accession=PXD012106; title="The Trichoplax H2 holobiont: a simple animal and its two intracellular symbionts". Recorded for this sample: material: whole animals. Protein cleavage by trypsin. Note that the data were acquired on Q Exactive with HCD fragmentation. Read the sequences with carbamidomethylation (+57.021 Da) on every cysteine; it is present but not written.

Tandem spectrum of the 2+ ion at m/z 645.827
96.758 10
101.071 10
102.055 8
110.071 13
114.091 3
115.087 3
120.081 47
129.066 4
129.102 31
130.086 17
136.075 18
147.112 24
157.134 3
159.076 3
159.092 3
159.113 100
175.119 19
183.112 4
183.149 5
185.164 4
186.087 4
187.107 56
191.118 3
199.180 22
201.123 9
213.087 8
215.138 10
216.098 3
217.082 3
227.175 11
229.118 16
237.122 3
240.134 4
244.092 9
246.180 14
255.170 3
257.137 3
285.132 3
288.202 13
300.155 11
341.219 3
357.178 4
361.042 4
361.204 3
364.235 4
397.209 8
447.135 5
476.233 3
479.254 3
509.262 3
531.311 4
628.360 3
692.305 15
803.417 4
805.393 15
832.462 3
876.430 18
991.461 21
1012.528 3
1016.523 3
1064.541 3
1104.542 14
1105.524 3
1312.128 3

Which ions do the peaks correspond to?
147.112 y1 +K
246.180 y2 +V
361.204 y3 +D
476.233 y4 +D
692.305 y6 +TD
805.393 y7 +L
876.430 y8 +A
991.461 y9 +D
1104.542 y10 +I
187.107 b2 +SV
129.102 y1-H2O
130.086 y1-NH3
397.209 b4-H2O
159.113 a2
201.123 int ID-CO
215.138 int LT
217.082 int TD
229.118 int ID
300.155 int IDA
447.135 int TDDD

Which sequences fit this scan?
SVIDALTDDDVK
Assignment confidence: firm

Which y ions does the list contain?
y1, y2, y3, y4, y6, y7, y8, y9 and y10.

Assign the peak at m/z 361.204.
m/z 361.204: y3, the last 3 residues (DVK), charge 1+.

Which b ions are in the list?
b2.

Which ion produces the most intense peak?
m/z 159.113 represents a2, namely the first 2 residues (SV), charge 1+, minus CO.